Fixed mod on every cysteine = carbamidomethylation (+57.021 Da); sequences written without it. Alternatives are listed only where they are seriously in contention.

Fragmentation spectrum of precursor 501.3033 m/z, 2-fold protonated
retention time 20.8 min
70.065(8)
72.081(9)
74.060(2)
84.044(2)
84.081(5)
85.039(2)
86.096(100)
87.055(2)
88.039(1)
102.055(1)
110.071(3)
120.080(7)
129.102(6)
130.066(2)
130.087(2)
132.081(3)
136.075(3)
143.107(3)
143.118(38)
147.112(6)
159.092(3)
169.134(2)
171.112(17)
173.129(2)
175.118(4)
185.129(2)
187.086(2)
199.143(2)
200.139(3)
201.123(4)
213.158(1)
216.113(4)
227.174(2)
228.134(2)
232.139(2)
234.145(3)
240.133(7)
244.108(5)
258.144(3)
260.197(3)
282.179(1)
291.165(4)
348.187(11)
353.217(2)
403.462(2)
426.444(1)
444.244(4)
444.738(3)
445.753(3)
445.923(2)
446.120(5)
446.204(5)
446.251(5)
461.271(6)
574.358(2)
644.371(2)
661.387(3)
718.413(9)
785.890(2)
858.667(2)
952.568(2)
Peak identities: y1+ at 147.112, y2+ at 234.145, y3+ at 291.165, y4+ at 348.187, y5+ at 461.271, y6+ at 574.358, y7+ at 661.387, y8+ at 718.413, b2+ at 171.112, y1-H2O+ at 129.102, y1-NH3+ at 130.087, y5-NH3+ at 444.244, a2+ at 143.118, SL-CO internal at 173.129, SL internal at 201.123, LL internal at 227.174, LGG internal at 228.134, LGS-H2O internal at 240.133, LGS internal at 258.144, Imm-K-NH3 at 84.081, Imm-L/I at 86.096
Best match: GLLGSLLGGSK (0.99)
Elemental formula: C44H80N12O14
Monoisotopic mass: 1000.5917 Da
Mass error: +0.4 ppm
Matched intensity: 67%
Bonds covered: 9 of 10
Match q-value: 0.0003
Order taken from the database: G1-L2

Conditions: Enzymatic digestion was performed using trypsin. Mass spectrometer Q Exactive, fragmentation HCD.